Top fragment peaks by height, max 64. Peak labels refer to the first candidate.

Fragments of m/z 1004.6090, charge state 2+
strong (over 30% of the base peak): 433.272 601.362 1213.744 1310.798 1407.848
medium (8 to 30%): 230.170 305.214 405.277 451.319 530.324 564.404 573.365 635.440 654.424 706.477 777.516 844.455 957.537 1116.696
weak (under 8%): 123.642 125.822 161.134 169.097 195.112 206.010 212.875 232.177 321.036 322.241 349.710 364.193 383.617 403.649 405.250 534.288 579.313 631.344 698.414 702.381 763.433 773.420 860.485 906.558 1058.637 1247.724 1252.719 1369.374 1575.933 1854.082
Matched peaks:
- internal PA, 169.097
- internal PP, 195.112
- intact tag, 305.214
- internal PPPL, 405.250
- a1, 405.277
- b1, 433.272
- y1, 451.319
- b2, 530.324
- internal PPPLE, 534.288
- y2, 564.404
- a3, 573.365
- internal PPLEAA, 579.313
- b3, 601.362
- internal PPPPLE, 631.344
- y3, 635.440
- b4, 698.414
- y4, 706.477
- y5, 777.516
- y6, 906.558
- y8, 1116.696
- y9, 1213.744
- y10, 1310.798
- y11, 1407.848
- y13, 1575.933
Possible identities:
#1 [TMTpro]-QPAPPPPLEAAALK[TMTpro] - 99%
PTMs: a TMTpro tag on the N-terminus and a TMTpro tag on K14
Molecular formula: C81[13C]14H156N18[15N]4O24
Monoisotopic mass: 2007.2014 Da
Matched intensity: 82%
Bond coverage: 12 of 13
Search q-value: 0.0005
Protein match: Kinectin (Ktn1, Q61595)
Location: 151-164
Taxon: Mus musculus
Stretches of unproven order: P7-L8

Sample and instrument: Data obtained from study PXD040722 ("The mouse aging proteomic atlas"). The sample was obtained from Mus musculus. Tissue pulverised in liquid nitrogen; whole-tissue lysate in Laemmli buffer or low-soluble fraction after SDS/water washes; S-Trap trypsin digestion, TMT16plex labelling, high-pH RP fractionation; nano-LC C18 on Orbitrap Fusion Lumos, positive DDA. Recorded for this sample: strain: C57BL/6J; genotype: wild type; mixed in run: ages 6, 15, 24 and 30 months. The digesting enzyme was trypsin. Acquisition instrument: Orbitrap Fusion Lumos.